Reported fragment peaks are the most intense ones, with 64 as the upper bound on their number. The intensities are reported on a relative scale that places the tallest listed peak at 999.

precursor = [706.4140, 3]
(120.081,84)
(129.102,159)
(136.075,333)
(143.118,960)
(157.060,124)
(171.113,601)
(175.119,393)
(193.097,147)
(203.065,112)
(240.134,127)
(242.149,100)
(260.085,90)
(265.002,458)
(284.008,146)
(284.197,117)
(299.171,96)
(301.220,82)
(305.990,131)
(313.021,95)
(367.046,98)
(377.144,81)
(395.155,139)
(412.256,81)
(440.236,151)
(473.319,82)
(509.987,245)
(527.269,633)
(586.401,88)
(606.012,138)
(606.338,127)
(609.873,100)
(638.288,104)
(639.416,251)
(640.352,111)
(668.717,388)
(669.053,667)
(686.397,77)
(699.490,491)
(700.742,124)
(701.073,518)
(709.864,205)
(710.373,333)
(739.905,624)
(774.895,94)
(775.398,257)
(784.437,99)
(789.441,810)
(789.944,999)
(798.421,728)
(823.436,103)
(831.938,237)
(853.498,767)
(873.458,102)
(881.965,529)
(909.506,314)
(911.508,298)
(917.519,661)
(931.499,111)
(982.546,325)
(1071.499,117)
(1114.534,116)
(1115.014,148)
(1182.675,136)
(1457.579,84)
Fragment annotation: 175.119 y1; 473.319 y4; 586.401 y5; 699.490 y6; 609.873 y10^2; 739.905 y12^2; 789.441 y13^2; 853.498 y14^2; 917.519 y15^2; 668.717 y17^3; 171.113 b2; 284.197 b3; 412.256 b4; 639.416 b6; 709.864 b12^2; 143.118 a2; 700.742 parent-NH3^3; 299.171 int GIQ; 120.081 imm. F; 669.053 y17^3 M+1; 789.944 y13^2 M+1
Shortlist: {"LGIQKVMERTFDLLIGKR": "firm"}
Chemical formula: C95H165N27O25S; Calculated mass: 2116.2191 Da; From protein: Arginase-2, mitochondrial (ARG2, P78540); Protein positions: 225-242; Precursor neutral mass: 2116.220 Da; Stretches of unproven order: M7-E8, R9-D12, I15-K17

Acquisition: The material is from Homo sapiens. The digestion used trypsin. Fragmentation mode: HCD.